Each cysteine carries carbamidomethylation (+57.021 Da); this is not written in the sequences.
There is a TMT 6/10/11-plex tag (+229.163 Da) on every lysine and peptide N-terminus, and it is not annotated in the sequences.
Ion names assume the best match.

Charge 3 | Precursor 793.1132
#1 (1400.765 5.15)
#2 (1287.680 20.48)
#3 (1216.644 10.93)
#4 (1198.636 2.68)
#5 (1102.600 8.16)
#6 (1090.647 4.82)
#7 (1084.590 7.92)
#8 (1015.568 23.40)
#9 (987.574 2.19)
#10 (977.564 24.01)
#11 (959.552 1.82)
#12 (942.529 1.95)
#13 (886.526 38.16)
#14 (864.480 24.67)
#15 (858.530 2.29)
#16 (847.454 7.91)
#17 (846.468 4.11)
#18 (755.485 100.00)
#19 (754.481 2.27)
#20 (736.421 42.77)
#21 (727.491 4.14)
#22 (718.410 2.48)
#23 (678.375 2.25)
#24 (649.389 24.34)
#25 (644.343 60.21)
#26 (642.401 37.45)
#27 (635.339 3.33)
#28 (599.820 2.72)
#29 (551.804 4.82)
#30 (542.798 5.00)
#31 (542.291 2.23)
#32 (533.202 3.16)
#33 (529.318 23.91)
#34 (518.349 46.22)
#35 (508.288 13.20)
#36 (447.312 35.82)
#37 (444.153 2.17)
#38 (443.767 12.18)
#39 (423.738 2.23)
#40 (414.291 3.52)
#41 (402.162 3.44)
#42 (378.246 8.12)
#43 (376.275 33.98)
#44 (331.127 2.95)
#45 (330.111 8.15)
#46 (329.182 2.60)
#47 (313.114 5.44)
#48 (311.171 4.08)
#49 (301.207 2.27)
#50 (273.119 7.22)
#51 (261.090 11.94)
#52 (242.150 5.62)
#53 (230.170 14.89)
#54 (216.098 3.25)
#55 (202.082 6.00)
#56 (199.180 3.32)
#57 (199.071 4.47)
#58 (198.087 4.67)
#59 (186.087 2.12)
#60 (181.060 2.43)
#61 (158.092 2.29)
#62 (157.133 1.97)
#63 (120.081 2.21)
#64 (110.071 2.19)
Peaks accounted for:
376.275  y1 +K
447.312  y2 +A
518.349  y3 +A
649.389  y4 +M
736.421  y5 +S
864.480  y6 +Q
977.564  y7 +I
1090.647  y8 +I
301.207  b1 +A
414.291  b2 +L
529.318  b3 +D
642.401  b4 +L
755.485  b5 +L
886.526  b6 +M
1015.568  b7 +E
1102.600  b8 +S
1216.644  b9 +N
1287.680  b10 +A
1400.765  b11 +I
718.410  y5-H2O
846.468  y6-H2O
847.454  y6-NH3
423.738  y6-H2O²⁺
959.552  y7-H2O
1084.590  b8-H2O
1198.636  b9-H2O
727.491  a5
858.530  a6
987.574  a7
158.092  internal NA-CO
186.087  internal NA
198.087  internal QS-H2O
202.082  internal SN
216.098  internal QS
242.150  internal IQ
261.090  internal ME
273.119  internal SNA
311.171  internal IQS-H2O
313.114  internal ESN-H2O
329.182  internal IQS
331.127  internal ESN
402.162  internal ESNA
230.170  intact tag
Best hit: ALDLLMESNAIIQSMAAK
Estimated probability: 0.99
Modifications: only the fixed ones
Elemental formula: C98[13C]8H183N23[15N]2O31S2
Intensity explained: 81%
Backbone bonds with an ion: 17 of 17
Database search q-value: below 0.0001
Source protein: 2-amino-3-ketobutyrate coenzyme A ligase, mitochondrial (Gcat, O88986)
Position in protein: 306-323
Observed mass: 2376.318 Da
Order not shown by the fragments: none

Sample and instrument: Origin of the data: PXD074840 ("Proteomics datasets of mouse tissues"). Taxon: Mus musculus. The sample: strain: C57BL/6N; sex: male and female mixed in TMT set. The digestion used trypsin. Instrument = Orbitrap Exploris 240; fragmentation = HCD.